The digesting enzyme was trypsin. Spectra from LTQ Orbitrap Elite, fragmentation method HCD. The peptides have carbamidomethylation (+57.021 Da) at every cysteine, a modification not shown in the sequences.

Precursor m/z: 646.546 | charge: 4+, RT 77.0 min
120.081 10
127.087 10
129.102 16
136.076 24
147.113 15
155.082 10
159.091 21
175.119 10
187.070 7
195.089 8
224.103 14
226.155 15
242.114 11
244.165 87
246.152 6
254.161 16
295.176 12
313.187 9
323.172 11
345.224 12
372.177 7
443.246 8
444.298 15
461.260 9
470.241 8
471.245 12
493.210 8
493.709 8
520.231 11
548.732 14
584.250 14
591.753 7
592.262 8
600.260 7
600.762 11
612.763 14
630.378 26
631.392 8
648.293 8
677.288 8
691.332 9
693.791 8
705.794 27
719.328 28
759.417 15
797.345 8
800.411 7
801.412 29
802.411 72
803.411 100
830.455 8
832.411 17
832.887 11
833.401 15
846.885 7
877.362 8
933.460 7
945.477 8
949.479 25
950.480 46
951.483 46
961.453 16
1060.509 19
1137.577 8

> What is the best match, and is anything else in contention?
1. HGPFGHGYGEGAGEGIDDAEWVVAR (99%)

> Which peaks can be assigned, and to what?
120.081 Imm-F; 136.076 Imm-Y; 159.091 Imm-W; 175.119 y1; 195.089 b2; 246.152 y2; 345.224 y3; 444.298 y4; 520.231 b10(2+); 548.732 b11(2+); 584.250 b12(2+); 612.763 b13(2+); 630.378 y5; 677.288 b14(2+); 705.794 b15(2+); 759.417 y6; 830.455 y7; 877.362 b18(2+); 945.477 y8; 1060.509 y9

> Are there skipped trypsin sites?
No.

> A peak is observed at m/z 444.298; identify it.
m/z 444.298: y4, the last 4 residues (VVAR), charge 1+.

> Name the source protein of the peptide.
EH domain-containing protein 3 (EHD3, Q9NZN3), residues 419 to 443.